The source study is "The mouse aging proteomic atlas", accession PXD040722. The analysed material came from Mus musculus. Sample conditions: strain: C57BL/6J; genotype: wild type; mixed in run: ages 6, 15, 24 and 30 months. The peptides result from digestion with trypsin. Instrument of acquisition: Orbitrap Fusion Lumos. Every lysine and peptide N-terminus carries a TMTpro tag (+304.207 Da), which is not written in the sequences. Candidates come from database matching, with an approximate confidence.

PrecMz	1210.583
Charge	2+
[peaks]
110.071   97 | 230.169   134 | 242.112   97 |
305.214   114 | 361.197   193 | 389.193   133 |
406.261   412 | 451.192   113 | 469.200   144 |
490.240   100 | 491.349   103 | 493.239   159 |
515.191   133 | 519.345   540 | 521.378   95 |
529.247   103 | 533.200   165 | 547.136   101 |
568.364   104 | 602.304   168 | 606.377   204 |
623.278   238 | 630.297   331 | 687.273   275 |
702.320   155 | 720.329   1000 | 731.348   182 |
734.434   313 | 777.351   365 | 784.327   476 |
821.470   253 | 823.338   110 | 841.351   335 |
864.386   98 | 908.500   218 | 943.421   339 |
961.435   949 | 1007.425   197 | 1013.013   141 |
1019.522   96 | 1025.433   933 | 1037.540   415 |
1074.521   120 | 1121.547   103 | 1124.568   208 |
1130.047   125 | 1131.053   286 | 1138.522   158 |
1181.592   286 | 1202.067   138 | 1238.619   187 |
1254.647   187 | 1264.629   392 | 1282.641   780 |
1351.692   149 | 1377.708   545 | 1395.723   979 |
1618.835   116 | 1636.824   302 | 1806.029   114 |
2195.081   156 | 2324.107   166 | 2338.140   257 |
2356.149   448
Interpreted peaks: 533.200 y_4, 687.273 y_6 +PG, 784.327 y_7 +P, 841.351 y_8 +G, 1025.433 y_10 +PS, 1138.522 y_11 +L, 406.261 b_1 +T, 519.345 b_2 +L, 606.377 b_3 +S, 734.434 b_4 +Q, 821.470 b_5 +S, 908.500 b_6 +S, 1037.540 b_7 +E, 1124.568 b_8 +S, 1181.592 b_9 +G, 1282.641 b_10 +T, 1395.723 b_11 +L, 1636.824 b_14 +PSG, 1013.013 b_18^2, 469.200 y_4-64, 515.191 y_4-18, 623.278 y_6-64, 720.329 y_7-64, 777.351 y_8-64, 823.338 y_8-18, 864.386 y_9-64, 961.435 y_10-64, 1007.425 y_10-18, 1074.521 y_11-64, 1019.522 b_7-18, 1264.629 b_10-18, 1377.708 b_11-18, 491.349 a_2, 1254.647 a_10, 1202.067 prec-17^2, 242.112 internal-PSG, 389.193 internal-PPGH, 490.240 internal-PPGHT, 493.239 internal-PSGPPG, 110.071 immonium H, 305.214 cleaved tag
ID: TLSQSSESGTLPSGPPGHTM[+15.9949]E, 0.98
Formula: C94[13C]7H163N25[15N]2O39S | Calculated monoisotopic mass: 2419.1498 Da | Explained intensity: 76% | Backbone bonds with an ion: 16 of 20 | Protein match: Protein NDRG2 (Ndrg2, Q9QYG0) | Residues: 348-368 | Protein's organism: Mus musculus